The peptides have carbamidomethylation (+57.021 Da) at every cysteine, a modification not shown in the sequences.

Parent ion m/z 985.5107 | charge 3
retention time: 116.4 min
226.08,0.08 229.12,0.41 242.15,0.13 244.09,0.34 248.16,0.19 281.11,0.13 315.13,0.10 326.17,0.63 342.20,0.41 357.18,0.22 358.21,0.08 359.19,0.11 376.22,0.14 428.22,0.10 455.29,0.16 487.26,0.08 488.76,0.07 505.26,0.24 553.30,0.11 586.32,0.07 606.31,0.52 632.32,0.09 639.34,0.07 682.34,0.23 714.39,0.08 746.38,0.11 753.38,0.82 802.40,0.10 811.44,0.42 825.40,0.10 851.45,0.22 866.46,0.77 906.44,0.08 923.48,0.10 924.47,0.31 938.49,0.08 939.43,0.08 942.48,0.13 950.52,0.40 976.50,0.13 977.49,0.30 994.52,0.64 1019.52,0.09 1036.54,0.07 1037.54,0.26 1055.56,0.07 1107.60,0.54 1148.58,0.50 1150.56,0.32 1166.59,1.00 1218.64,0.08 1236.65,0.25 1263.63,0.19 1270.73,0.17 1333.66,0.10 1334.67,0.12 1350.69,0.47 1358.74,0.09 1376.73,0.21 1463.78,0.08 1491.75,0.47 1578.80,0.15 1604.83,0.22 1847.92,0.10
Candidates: not identified
Observed mass: 2953.510 Da

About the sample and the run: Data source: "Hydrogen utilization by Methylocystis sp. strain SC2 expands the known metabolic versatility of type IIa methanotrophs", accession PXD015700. Taxon: Methylocystis hydrogenophila. Recorded for this sample: strain: SC2; material: cells. Proteins were proteolysed with trypsin. Acquisition instrument: Q Exactive.